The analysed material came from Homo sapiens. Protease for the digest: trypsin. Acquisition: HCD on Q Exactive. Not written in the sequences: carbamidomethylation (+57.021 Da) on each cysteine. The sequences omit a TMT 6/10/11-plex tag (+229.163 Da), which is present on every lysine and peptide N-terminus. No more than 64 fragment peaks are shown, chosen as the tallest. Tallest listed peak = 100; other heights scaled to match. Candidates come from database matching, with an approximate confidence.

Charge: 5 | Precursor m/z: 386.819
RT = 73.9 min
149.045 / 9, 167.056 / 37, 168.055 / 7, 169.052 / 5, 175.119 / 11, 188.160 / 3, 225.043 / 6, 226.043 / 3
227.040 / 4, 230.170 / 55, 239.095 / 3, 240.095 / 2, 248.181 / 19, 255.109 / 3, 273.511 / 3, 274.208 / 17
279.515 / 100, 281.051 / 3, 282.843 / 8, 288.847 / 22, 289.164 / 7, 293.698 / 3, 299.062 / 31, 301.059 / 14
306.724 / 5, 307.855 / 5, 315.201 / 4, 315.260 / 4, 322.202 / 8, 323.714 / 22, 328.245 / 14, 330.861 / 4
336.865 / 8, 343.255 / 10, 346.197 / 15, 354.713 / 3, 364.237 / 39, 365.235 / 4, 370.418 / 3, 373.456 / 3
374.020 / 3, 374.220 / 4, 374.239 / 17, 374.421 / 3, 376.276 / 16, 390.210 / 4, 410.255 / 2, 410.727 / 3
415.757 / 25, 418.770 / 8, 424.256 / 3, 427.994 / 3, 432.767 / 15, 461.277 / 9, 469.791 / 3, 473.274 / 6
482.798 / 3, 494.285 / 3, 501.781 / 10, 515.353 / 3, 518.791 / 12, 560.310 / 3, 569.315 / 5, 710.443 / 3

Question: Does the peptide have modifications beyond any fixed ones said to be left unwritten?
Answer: Yes, the peptide has oxidation on M8.

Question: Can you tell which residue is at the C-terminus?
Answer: K (lysine).

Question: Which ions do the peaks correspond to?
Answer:
  230.170 tag ion
  364.237 b4(2+)
  323.714 y3(2+)
  288.847 b5(3+)
  374.239 y4(2+)
  376.276 y1
  346.197 b7(3+)
  432.767 b5(2+)
  518.791 b7(2+)
  343.255 b1
  461.277 b6(2+)
  307.855 b6(3+)
  306.724 b3(2+)
  374.220 precursor-64(5+) iso1
  315.260 a1
  365.235 y4-18(2+)
  315.201 y3-17(2+)
  515.353 y2-17
  710.443 b4-17
  374.020 precursor-64(5+)
  374.421 precursor-64(5+) iso2
  424.256 b5-17(2+)

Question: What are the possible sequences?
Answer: IIRDHGDM[+15.9949]TNRK
Conf.: 0.99